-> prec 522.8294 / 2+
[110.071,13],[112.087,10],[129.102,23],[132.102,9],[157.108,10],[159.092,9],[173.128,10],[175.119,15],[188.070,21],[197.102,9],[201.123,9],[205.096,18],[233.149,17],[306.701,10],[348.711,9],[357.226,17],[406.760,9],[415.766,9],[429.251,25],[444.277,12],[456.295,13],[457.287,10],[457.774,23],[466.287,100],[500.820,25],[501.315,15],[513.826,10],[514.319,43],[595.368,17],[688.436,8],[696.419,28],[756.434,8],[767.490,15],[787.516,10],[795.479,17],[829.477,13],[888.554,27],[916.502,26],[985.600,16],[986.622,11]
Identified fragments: y1 +L 132.102 | y2 +T 233.149 | y6 688.436 | y8 +TV 888.554 | b3 +RTV 357.226 | b4 +V 456.295 | b5++ +R 306.701 | b7++ +TV 406.760 | b8++ +T 457.287 | b5-NH3 595.368 | b6-NH3 696.419 | b6-NH3++ 348.711 | b7-NH3 795.479 | prec-H2O++ 513.826 | prec-NH3++ 514.319 | R-NH3 immonium 112.087
Peptide: RTVVRTVTL [secure, 99%]
Calculated mass: 1043.6451 Da
Precursor mass error: -0.8 ppm
Intensity explained: 36%
Backbone bonds with an ion: 6 of 8
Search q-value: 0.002
Order not shown by the fragments: T2-V3, T6-V7

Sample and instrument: Organism of origin: Homo sapiens. Recorded for this sample: material: peripheral blood mononuclear cells; clinical group: acute myeloid leukemia; extract: HLA-bound peptides (immunoprecipitation). Protease treatment was omitted before the peptides were measured. Fragmented using HCD.